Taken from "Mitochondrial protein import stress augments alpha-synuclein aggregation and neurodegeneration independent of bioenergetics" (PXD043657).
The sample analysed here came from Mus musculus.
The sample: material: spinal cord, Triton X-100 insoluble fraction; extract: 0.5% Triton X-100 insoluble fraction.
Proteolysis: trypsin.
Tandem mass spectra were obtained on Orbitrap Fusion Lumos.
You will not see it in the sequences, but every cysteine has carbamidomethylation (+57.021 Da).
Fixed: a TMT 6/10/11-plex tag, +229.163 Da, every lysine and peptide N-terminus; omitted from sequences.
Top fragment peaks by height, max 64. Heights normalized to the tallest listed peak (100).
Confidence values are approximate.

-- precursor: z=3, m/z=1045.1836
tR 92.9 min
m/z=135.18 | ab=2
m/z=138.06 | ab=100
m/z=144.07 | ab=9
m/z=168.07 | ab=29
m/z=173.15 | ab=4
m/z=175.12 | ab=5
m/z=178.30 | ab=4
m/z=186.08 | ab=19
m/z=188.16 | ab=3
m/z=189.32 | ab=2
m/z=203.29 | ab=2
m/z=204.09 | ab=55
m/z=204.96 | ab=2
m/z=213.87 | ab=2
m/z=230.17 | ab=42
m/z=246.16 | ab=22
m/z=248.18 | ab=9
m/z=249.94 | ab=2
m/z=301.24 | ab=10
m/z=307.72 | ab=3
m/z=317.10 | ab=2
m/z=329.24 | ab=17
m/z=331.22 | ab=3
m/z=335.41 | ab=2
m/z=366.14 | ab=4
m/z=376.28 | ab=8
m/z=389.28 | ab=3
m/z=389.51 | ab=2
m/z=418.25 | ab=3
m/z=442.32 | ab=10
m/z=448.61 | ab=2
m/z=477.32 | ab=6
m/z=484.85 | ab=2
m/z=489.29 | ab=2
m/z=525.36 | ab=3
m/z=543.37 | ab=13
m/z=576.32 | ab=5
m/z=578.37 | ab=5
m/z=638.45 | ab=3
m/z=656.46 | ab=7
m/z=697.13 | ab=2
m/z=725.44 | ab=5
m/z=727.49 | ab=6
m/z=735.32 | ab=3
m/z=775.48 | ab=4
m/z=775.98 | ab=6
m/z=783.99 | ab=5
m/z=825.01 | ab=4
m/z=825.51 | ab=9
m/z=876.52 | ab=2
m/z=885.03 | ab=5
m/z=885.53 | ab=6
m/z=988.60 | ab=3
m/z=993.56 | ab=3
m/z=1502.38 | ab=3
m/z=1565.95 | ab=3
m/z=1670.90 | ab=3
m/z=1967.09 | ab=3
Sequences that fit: unassigned
Precursor neutral mass: 3132.529 Da